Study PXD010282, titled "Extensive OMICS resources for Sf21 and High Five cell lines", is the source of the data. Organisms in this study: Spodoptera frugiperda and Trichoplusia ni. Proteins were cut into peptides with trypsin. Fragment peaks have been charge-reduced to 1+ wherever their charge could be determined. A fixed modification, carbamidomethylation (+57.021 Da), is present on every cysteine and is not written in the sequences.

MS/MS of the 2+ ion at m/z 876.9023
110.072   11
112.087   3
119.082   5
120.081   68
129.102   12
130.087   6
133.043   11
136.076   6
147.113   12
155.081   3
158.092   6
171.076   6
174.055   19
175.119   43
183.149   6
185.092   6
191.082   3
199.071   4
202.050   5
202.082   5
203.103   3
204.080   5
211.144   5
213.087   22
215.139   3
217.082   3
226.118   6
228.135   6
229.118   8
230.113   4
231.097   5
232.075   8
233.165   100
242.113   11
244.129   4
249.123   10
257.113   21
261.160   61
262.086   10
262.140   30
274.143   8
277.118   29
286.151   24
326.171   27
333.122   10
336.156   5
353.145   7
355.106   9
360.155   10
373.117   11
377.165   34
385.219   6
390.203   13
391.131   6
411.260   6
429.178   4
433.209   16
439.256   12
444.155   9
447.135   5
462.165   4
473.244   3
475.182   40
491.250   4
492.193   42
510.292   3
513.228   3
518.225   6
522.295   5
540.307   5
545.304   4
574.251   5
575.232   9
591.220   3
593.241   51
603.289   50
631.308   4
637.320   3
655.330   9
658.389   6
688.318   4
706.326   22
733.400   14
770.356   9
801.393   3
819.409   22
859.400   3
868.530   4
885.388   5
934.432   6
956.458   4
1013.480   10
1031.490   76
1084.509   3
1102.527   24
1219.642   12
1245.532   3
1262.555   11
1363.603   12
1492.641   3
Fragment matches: imm F at 120.08, y1-H2O at 129.10, y1-NH3 at 130.09, imm C(cam) at 133.04, y1 at 147.11, int(PD-CO) at 185.09, int(TN(+0.98)-H2O) at 199.07, int(ET-CO) at 203.10, int(CA-CO) at 204.08, int(PD) at 213.09, int(LT) at 215.14, int(TN(+0.98)) at 217.08, int(DL) at 229.12, int(ET) at 231.10, int(CA) at 232.08, a2 at 233.17, y2-H2O at 244.13, int(FE-CO) at 249.12, b2 at 261.16, int(TC) at 262.09, y2 at 262.14, int(FE) at 277.12, int(PDL) at 326.17, int(TCA) at 333.12, int(ETC-H2O) at 373.12, y3 at 377.17, b3 at 390.20, int(ETC) at 391.13, int(PDLL) at 439.26, int(CAPD) at 444.16, int(TN(+0.98)DD) at 447.14, int(ETCA) at 462.17, b4-H2O at 473.24, b4 at 491.25, y4 at 492.19, y5-H2O at 575.23, y5 at 593.24, int(PDLLTN(+0.98)) at 655.33, y6-H2O at 688.32, y6 at 706.33, y7-H2O at 801.39, y7 at 819.41, y8 at 934.43, y9-H2O at 1013.48, y9 at 1031.49, y10-H2O at 1084.51, y10 at 1102.53, y11-NH3 at 1245.53, y11 at 1262.56, y12 at 1363.60, y13 at 1492.64
Peptide call: IFETCAPDLLTN(+0.98)DDK (very strong, 99%)
Modifications: deamidation on N12
Formula: C75H117N17O29S
Calculated monoisotopic mass: 1751.7924 Da
Explained intensity: 66%
Bond coverage: 13 of 14
Protein match: Aminoacyl tRNA synthase complex-interacting multifunctional protein 1 (LOC118276250, A0A2H1VUF5)
Species: Spodoptera frugiperda